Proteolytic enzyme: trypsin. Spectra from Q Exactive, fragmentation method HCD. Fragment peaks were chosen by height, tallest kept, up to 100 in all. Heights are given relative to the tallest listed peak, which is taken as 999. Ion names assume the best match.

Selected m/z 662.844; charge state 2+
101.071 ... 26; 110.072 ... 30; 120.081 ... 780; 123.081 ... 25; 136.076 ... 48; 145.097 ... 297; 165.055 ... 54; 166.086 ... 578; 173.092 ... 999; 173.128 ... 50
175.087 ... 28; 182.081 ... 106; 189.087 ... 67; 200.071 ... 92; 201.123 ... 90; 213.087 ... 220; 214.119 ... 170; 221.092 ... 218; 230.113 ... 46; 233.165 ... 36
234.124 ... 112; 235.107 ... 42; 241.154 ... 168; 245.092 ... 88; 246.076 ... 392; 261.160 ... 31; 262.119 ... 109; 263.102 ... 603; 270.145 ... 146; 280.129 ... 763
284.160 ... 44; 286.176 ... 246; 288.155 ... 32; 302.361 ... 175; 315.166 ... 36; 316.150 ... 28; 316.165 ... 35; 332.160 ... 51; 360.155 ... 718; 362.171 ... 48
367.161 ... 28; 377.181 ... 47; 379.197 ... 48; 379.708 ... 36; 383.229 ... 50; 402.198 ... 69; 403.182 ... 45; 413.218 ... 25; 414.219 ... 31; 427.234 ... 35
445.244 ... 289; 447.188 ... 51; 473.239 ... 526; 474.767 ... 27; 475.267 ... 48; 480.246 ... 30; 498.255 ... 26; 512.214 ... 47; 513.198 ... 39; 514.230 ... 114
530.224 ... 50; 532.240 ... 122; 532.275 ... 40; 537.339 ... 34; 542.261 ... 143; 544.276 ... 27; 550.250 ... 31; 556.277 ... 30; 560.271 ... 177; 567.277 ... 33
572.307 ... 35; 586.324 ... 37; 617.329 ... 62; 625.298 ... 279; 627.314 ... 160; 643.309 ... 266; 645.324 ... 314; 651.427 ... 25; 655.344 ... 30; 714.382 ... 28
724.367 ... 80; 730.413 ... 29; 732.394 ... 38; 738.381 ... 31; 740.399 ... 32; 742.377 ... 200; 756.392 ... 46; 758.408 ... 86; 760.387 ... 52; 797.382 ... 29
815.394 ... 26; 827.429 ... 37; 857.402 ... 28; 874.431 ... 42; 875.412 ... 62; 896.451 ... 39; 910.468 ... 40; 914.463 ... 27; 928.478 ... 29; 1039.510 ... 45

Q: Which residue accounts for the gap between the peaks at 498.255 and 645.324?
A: The two peaks differ by 147.069; this matches phenylalanine (F), residue mass 147.068.

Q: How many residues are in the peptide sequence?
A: The peptide has 12 residues.

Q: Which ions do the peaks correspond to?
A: y1 +F 166.086 | y2 +N 280.129 | y3 +V 379.197 | y4 +T 480.246 | y5 +S 567.277 | y7 +FI 827.429 | y9 +PD 1039.510 | b2 +TA 173.092 | b3 +I 286.176 | b4 +P 383.229 | b5 +D 498.255 | b6 +F 645.324 | b7 +I 758.408 | y2-H2O 262.119 | y2-NH3 263.102 | y3-NH3 362.171 | y5-NH3 550.250 | b6-H2O 627.314 | b7-H2O 740.399 | b9-H2O 928.478 | a2 145.097 | a6 617.329 | a7 730.413 | IS-CO internal 173.128 | ST internal 189.087 | IS internal 201.123 | PD internal 213.087 | VN internal 214.119 | FI-CO internal 233.165 | FI internal 261.160 | STV-H2O internal 270.145 | STV internal 288.155 | TVN internal 315.166 | PDF internal 360.155 | STVN internal 402.198 | IPDF internal 473.239 | PDFIS internal 560.271 | immonium F 120.081

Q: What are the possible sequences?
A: TAIPDFISTVNF (99%)

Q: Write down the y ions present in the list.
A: y1, y2, y3, y4, y5, y7 and y9.

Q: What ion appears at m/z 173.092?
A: The identity of the m/z 173.092 peak is b2: the first 2 residues (TA), charge 1+.

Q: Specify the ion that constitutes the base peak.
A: The peak at m/z 173.092 is assigned to b2, which represents the first 2 residues (TA), charge 1+.

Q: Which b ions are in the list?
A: b2, b3, b4, b5, b6 and b7.